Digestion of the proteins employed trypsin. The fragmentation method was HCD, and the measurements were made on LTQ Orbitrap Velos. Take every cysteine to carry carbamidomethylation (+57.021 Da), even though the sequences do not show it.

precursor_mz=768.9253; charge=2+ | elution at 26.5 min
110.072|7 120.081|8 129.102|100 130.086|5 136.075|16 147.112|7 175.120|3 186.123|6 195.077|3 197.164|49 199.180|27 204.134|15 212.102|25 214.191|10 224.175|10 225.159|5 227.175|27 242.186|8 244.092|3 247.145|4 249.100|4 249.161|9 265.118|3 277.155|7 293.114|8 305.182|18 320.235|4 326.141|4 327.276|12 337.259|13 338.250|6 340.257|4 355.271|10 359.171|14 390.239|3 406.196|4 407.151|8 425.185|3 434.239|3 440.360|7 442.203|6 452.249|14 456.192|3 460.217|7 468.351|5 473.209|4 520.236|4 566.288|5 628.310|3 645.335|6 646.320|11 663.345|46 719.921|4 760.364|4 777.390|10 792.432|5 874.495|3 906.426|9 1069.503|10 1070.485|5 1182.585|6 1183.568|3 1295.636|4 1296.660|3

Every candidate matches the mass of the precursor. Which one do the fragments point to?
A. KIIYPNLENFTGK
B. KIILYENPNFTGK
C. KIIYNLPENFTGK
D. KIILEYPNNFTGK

Chosen: B (KIILYENPNFTGK).

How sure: 99%
Peak identities:
120.081 → immonium F
129.102 → y1-H2O+
130.086 → y1-NH3+
136.075 → immonium Y
147.112 → y1+
186.123 → y2-H2O+
199.180 → internal-II-CO
204.134 → y2+
212.102 → internal-NP
214.191 → a2+
224.175 → b2-H2O+
225.159 → b2-NH3+
227.175 → internal-II
242.186 → b2+
244.092 → internal-EN
249.161 → internal-LY-CO
265.118 → internal-YE-CO
277.155 → internal-LY
293.114 → internal-YE
305.182 → y3+
327.276 → a3+
337.259 → b3-H2O+
338.250 → b3-NH3+
340.257 → internal-IIL
355.271 → b3+
359.171 → internal-PNF
390.239 → internal-ILY
406.196 → internal-LYE
434.239 → y4-H2O+
440.360 → a4+
452.249 → y4+
460.217 → internal-PNFT
468.351 → b4+
520.236 → internal-LYEN
566.288 → y5+
645.335 → y6-H2O+
646.320 → y6-NH3+
663.345 → y6+
760.364 → y7-NH3+
777.390 → y7+
874.495 → b7+
906.426 → y8+
1069.503 → y9+
1182.585 → y10+